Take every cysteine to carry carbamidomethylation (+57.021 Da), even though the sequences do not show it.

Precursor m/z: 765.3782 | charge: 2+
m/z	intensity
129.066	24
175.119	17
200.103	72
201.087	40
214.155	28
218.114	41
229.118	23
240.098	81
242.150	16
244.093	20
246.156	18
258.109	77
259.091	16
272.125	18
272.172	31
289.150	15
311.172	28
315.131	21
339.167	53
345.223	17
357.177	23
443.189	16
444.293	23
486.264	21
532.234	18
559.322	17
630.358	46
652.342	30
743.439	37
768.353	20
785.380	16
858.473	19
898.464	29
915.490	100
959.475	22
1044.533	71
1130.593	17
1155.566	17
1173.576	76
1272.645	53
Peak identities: y1 +R 175.12 | y2 +A 246.16 | y3 +V 345.22 | y4 +V 444.29 | y5 +D 559.32 | y6 +A 630.36 | y7 +I 743.44 | y8 +D 858.47 | y9 +G 915.49 | y10 +E 1044.53 | y11 +E 1173.58 | y12 +V 1272.65 | b2 +EQ 258.11 | b3 +V 357.18 | y9-NH3 898.46 | y11-H2O 1155.57 | b2-H2O 240.10 | b3-H2O 339.17 | int(VE) 229.12 | int(EE) 259.09
Best candidate: EQVEEGDIADVVAR, probability 0.99
Chemical formula: C63H104N18O26
Share of listed intensity explained: 61%
Order not fixed by the main ion series: E1-Q2

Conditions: The protein sample was treated with trypsin for digestion. The peptide ions were fragmented by HCD; the mass spectrometer was Q Exactive.